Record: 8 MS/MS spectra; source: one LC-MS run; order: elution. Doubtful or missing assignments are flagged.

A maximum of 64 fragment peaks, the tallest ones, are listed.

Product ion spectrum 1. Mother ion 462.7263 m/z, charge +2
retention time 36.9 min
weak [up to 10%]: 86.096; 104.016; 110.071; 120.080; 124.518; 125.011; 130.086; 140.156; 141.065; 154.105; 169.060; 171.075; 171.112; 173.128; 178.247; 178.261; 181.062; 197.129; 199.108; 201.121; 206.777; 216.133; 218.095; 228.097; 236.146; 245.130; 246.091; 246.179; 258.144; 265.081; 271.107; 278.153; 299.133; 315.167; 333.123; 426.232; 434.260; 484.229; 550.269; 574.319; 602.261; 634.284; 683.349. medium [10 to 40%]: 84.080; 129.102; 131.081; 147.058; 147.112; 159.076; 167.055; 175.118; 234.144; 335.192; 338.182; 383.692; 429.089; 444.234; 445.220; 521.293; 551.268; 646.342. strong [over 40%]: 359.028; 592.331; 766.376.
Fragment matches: 766.38 (y7+), 592.33 (y6+), 131.08 (a2+), 129.10 (y1-H2O+), 159.08 (b2+), 335.19 (y3+), 383.69 (y7++), 147.11 (y1+), 521.29 (y5+), 234.14 (y2+), 84.08 (imm K-NH3), 333.12 (b3+), 434.26 (y4+), 130.09 (y1-NH3+), 141.07 (b2-H2O+), 574.32 (y6-H2O+), 216.13 (y2-H2O+), 258.14 (int(ASV))
Match: SAC[+71.0371]ASVTSK (prob. 90%)
Measured neutral mass: 923.438 Da

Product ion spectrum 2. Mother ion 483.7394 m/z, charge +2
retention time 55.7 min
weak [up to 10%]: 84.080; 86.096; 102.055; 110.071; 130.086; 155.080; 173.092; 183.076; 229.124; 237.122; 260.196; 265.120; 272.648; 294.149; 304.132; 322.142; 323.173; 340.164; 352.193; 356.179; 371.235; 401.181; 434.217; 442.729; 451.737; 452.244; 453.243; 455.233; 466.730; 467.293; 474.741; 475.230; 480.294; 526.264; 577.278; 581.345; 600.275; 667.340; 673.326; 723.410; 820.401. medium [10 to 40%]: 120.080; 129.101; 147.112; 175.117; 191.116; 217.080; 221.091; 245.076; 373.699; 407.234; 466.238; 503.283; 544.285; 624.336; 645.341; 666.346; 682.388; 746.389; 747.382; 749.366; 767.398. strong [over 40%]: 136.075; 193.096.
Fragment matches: 193.10 (a2+), 136.08 (imm Y), 746.39 (y6+), 682.39 (y6-CH4SO+), 129.10 (y1-H2O+), 221.09 (b2+), 147.11 (y1+), 645.34 (y5+), 373.70 (y6++), 407.23 (y3+), 544.29 (y4+), 237.12 (int(YT-CO)), 130.09 (y1-NH3+), 581.35 (y5-CH4SO+), 84.08 (imm K-NH3), 474.74 (prec-H2O++), 294.15 (y2+), 340.16 (int(TTH)), 86.10 (imm L/I), 322.14 (b3+), 475.23 (prec-NH3++), 673.33 (b6+), 480.29 (y4-CH4SO+), 265.12 (int(YT)), 110.07 (imm H), 272.65 (y4++), 455.23 (y7++), 323.17 (y5++), 304.13 (b3-H2O+)
Match: GYTTHLM(ox)K (prob. 99%)
Measured neutral mass: 965.464 Da
Termini: one end was not made by the enzyme

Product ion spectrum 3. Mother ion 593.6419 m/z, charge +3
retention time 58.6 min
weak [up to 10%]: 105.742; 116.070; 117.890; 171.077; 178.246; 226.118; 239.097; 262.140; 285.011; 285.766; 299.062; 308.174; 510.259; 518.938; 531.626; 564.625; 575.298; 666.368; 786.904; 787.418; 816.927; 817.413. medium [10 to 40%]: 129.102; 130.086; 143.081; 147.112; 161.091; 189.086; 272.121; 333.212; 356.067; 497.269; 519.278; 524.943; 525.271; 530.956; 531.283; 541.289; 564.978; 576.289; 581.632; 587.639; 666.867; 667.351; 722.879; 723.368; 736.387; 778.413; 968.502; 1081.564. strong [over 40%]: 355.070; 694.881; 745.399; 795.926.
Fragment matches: 795.93 (y14++), 745.40 (y13++), 694.88 (y12++), 161.09 (a2+), 147.11 (y1+), 189.09 (b2+), 272.12 (b3-H2O+), 587.64 (prec-H2O+++), 968.50 (y8+), 497.27 (y13+++), 1081.56 (y9+), 129.10 (y1-H2O+), 736.39 (y13-H2O++), 130.09 (y1-NH3+), 666.87 (y11++ iso1), 541.29 (y9++), 262.14 (y2+), 171.08 (b2-H2O+), 786.90 (y14-H2O++), 666.37 (y11++), 787.42 (y7-H2O+), 308.17 (int(GHL))
Match: STTTGHLIYK[+14.0157]C[+71.0371]GGIDK (prob. 35%)
Measured neutral mass: 1777.904 Da

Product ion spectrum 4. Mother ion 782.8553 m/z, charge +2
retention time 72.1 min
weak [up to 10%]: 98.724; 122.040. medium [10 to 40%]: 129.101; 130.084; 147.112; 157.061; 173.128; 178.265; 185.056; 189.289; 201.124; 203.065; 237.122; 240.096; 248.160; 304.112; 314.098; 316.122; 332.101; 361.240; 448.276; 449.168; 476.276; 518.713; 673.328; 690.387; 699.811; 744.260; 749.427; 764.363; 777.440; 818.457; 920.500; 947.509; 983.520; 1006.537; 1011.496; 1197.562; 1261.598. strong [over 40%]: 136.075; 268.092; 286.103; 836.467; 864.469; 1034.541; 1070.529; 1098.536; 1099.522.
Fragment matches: 286.10 (b3-H2O+), 1098.54 (y10+), 864.47 (y8+), 1034.54 (y10-CH4SO+), 136.08 (imm Y), 1011.50 (y9+), 147.11 (y1+), 449.17 (b4-H2O+), 248.16 (y2+), 777.44 (y7+), 448.28 (y4+), 947.51 (y9-CH4SO+), 304.11 (b3+), 1261.60 (y11+), 201.12 (int(LS)), 185.06 (b2-H2O+), 129.10 (y1-H2O+), 361.24 (y3+), 130.08 (y1-NH3+), 173.13 (int(LS-CO)), 203.07 (b2+)
Match: DSTYSM(ox)SS(fo)TLSLTK (prob. 35%) or DSTYSM(ox)SST(fo)LSLTK (prob. 15%) or DSTYSM(ox)S(fo)STLSLTK (prob. 15%) or DSTYS(fo)M(ox)SSTLSLTK (prob. 10%)
Measured neutral mass: 1563.696 Da

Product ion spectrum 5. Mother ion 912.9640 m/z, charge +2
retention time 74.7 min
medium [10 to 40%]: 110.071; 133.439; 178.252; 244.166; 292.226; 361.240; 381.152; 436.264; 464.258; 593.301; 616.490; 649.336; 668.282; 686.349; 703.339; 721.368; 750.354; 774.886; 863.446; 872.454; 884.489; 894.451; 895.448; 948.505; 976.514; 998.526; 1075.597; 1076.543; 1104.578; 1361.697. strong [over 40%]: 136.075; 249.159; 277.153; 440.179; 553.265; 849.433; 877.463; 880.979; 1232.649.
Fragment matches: 880.98 (prec-CH4SO++), 849.43 (y8+), 1232.65 (y13+), 877.46 (b10+), 976.51 (b11+), 750.35 (y7+), 1075.60 (b12+), 464.26 (b5+), 593.30 (b6+), 948.51 (y9+), 1104.58 (y11+), 884.49 (y9-CH4SO+), 686.35 (y7-CH4SO+), 1361.70 (y14+), 721.37 (b8+), 703.34 (b8-H2O+), 381.15 (int(GGHE)), 110.07 (imm H)
Match: LVGGHEGAGVVVGM(ox)GENVK (prob. 80%)
Measured neutral mass: 1823.913 Da

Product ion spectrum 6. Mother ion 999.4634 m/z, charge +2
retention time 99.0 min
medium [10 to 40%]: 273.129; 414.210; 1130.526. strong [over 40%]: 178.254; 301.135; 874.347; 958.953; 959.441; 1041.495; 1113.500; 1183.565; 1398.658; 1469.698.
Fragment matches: 1183.57 (y10+), 301.14 (b2+), 1041.50 (y8+), 1398.66 (y12+), 1469.70 (y13+)
Match: NWLDASQAASTEEYKER (prob. 90%)
Measured neutral mass: 1996.912 Da
Termini: one end was not made by the enzyme

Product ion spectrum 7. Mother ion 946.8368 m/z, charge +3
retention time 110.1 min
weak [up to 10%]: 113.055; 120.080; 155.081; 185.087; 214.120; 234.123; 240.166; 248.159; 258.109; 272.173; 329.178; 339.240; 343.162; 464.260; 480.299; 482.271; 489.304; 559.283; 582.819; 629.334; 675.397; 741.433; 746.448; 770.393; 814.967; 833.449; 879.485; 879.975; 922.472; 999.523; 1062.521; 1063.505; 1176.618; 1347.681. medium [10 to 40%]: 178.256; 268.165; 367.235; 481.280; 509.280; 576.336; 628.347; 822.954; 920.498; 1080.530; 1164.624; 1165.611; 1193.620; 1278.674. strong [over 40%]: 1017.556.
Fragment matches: 1017.56 (y10+), 1278.67 (y12+), 628.35 (int(PGLVNF)), 268.17 (int(LPG)), 1164.62 (y11+), 509.28 (y10++), 576.34 (y5+), 822.95 (y16++), 1193.62 (b11+), 920.50 (y9+), 481.28 (int(PGLVN)), 367.24 (int(VLPG)), 1080.53 (b10+), 155.08 (int(PG)), 1063.51 (b10-NH3+), 879.49 (y17++), 1347.68 (b13+), 329.18 (b4+), 248.16 (y2+), 582.82 (y11++), 120.08 (imm F), 343.16 (int(PSSA)), 746.45 (y7+), 489.30 (y4+), 1062.52 (b10-H2O+), 675.40 (y6+), 214.12 (int(VN))
Match: GGLTYNDFLVLPGLVNFPSSAVSLQTK with an M+1 precursor (prob. 85%)
Measured neutral mass: 2837.489 Da (M+1 peak)

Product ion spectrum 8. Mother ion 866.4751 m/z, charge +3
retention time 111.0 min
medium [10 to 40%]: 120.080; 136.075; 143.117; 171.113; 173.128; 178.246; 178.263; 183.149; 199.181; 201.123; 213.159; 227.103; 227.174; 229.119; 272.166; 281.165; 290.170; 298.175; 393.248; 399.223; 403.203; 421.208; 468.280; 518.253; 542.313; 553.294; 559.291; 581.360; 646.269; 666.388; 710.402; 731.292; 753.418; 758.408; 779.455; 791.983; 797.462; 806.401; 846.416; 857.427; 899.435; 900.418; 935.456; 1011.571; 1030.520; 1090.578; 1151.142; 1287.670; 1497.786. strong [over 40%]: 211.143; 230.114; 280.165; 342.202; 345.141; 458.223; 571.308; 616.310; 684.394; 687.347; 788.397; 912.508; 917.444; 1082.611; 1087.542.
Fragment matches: 616.31 (y6-H2O+), 788.40 (y8-H2O+), 1087.54 (y11-H2O+), 687.35 (y7-H2O+), 684.39 (b6+), 917.44 (y9-H2O+), 345.14 (b3+), 280.17 (int(PLS-H2O)), 1082.61 (b10+), 571.31 (b5+), 912.51 (b8+), 230.11 (b2+), 211.14 (int(PL)), 458.22 (b4+), 342.20 (int(DLL)), 403.20 (int(GIMT)), 298.18 (int(PLS)), 1011.57 (b9+), 171.11 (int(VA)), 935.46 (y9+), 1497.79 (y15-H2O+), 1030.52 (y10-H2O+), 183.15 (int(PL-CO)), 201.12 (int(LS)), 758.41 (y15++), 1287.67 (y13-H2O+), 559.29 (y5-H2O+), 666.39 (b6-H2O+), 806.40 (y8+), 227.17 (int(LL)), 468.28 (int(PLSLG)), 229.12 (int(DL)), 199.18 (int(LL-CO)), 399.22 (int(LDVA)), 173.13 (int(LS-CO)), 553.29 (b5-H2O+), 143.12 (int(VA-CO))
Match: TQDLLLLDVAPLSLGIETAGGIMTK(fo) (prob. 35%)
Measured neutral mass: 2596.403 Da

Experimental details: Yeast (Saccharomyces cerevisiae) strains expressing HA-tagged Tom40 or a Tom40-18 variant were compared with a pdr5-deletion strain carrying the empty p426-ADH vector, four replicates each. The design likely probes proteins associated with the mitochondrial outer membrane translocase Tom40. The sample: organism: Saccharomyces cerevisiae. The protease used was trypsin. The experiment used HCD for fragmentation.